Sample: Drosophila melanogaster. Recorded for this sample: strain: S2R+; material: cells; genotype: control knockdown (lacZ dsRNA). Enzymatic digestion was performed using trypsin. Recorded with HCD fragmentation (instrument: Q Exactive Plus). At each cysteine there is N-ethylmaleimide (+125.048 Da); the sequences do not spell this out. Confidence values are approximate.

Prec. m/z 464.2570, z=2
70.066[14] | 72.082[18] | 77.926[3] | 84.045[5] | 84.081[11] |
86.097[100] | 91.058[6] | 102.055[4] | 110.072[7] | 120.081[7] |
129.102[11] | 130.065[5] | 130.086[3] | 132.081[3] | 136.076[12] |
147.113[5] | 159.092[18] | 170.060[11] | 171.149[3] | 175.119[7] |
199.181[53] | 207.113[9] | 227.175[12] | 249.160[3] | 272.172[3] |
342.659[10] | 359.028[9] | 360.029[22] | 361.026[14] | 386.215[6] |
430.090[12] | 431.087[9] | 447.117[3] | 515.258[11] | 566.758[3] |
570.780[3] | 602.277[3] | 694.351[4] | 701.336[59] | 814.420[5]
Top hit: IIWENPR, probability 99%
PTMs: none; Theoretical neutral mass: 926.4974 Da; Precursor mass error: +2.2 ppm; Backbone bonds with an ion: 6 of 6; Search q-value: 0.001; Source protein: Ankyrin repeat and LEM domain-containing protein 2 homolog (Ankle2, Q8MQX9); Position in protein: 254-260; Protein's organism: Drosophila melanogaster; Order not fixed by the main ion series: none
Assigned peaks:
86.097	imm(L/I)
701.336	y5+
199.181	a2+
159.092	imm(W)
70.066	imm(P)
227.175	b2+
515.258	y4+
342.659	y5-NH3++
175.119	y1+
386.215	y3+
84.045	imm(E-H2O)
814.420	y6+
102.055	imm(E)
272.172	y2+